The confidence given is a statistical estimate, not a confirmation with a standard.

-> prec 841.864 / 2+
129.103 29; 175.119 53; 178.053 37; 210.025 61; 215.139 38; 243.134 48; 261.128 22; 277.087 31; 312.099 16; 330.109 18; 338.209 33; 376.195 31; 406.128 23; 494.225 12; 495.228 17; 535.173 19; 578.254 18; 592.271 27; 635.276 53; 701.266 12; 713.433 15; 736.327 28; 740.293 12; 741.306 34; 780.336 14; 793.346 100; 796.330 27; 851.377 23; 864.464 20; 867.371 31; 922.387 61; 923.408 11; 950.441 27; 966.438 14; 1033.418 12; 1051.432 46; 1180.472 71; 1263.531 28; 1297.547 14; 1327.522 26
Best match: ELIM(ox)EEEGTGSDSNR, 99%
Mods: oxidation on M4; Calculated monoisotopic mass: 1681.7101 Da; Share of listed intensity explained: 57%; Cleavages seen: 10 of 14; Neutral mass: 1681.713 Da; Order not fixed by the main ion series: E1-L2, I3-M4, S11-D12, S13-N14
Ions assigned: 175.119: y1; 376.195: y3; 578.254: y5; 635.276: y6; 736.327: y7; 793.346: y8; 922.387: y9; 1051.432: y10; 1180.472: y11; 243.134: b2; 1033.418: y10-H2O; 338.209: b3-H2O; 215.139: a2; 261.128: int(IM(ox)); 277.087: int(M(ox)E); 406.128: int(M(ox)EE); 535.173: int(M(ox)EEE)

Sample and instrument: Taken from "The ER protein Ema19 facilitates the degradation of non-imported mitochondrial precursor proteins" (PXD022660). The study covers Chlamydomonas reinhardtii and Saccharomyces cerevisiae. Recorded for this sample: material: cell lysate; medium: full medium with 2% glucose; extract: GFP-Trap co-immunoprecipitation, on-bead tryptic digest. Proteolytic enzyme: trypsin. Instrument | Q Exactive HF. Note that fragments of known charge are reported as if singly charged.